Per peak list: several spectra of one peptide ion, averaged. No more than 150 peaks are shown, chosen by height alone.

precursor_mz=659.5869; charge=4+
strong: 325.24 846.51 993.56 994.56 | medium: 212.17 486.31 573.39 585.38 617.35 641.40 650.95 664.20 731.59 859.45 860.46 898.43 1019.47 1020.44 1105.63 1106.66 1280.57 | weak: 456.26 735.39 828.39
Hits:
- AAETLVQQGFVVLPYC(cam)GADPVLC(cam)K (90%)
Formula: C118H187N29O35S2 | Calculated monoisotopic mass: 2634.3186 Da | Explained intensity: 21% | Backbone bonds with an ion: 5 of 23 | Species: Escherichia coli | Residues the ladder does not order: A1-L5, Q7-Y15, G17-A18, D19-K24
Fragment assignments: 731.59 = y6+, 859.45 = y8+, 1019.47 = y9+, 486.31 = b5+, 585.38 = b6+, 898.43 = b9+ or y16++, 860.46 = y8+ isotope

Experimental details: Sample: Escherichia coli. Fragmented using HCD. Fragments were measured at unit resolution, so match them within 0.5 m/z.